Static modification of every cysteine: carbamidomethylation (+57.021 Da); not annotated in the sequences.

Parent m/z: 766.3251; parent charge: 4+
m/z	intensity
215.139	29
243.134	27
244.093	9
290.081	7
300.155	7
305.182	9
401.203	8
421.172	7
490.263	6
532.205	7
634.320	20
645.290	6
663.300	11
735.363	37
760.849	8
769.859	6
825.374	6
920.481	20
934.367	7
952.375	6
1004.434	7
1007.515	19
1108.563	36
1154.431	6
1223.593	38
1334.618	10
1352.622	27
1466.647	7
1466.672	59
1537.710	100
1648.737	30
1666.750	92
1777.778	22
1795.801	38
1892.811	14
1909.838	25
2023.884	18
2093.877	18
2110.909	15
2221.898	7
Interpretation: IEGTFDCESNNEEANEDTSGKTGSGQGTK
P(correct): 0.99
Next best: nothing close
Molecular formula: C120H188N36O56S; Calculated mass: 3061.2691 Da; Error: +0.7 ppm; Cleavages seen: 20 of 28; Protein match: Uncharacterized protein (SMACR_05542, A0A8S9A1P9); Protein positions: 347-375; Measured neutral mass: 3061.271 Da; Stretches of unproven order: I1-E2, F5-D6, C7-E8, G20-K21, G23-S24, G25-Q26, G27-K29
Fragment annotation:
215.139: a2
243.134: b2
244.093: int. NE
290.081: int. CE
300.155: b3
305.182: y3
401.203: b4
421.172: int. GTFD
490.263: y5
634.320: y7
645.290: b6-H2O
663.300: b6
735.363: y8
760.849: y16-NH3²⁺
825.374: y17-NH3²⁺
920.481: y10
934.367: b8-H2O
952.375: b8
1007.515: y11
1108.563: y12
1223.593: y13
1334.618: y14-H2O
1352.622: y14
1466.672: y15
1537.710: y16
1648.737: y17-H2O
1666.750: y17
1777.778: y18-H2O
1795.801: y18
1892.811: y19-NH3
1909.838: y19
2023.884: y20
2093.877: y21-NH3
2110.909: y21

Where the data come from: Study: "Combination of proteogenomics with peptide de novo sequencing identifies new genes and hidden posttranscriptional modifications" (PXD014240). Source organism: Sordaria macrospora. The sample: strain: R19027 (wild type); genotype: wild type; genome: PRJNA391581; material: mycelium; time: 7 days; medium: BMM liquid medium; method: trypsin digestion, pH 8. Digestion protease: trypsin.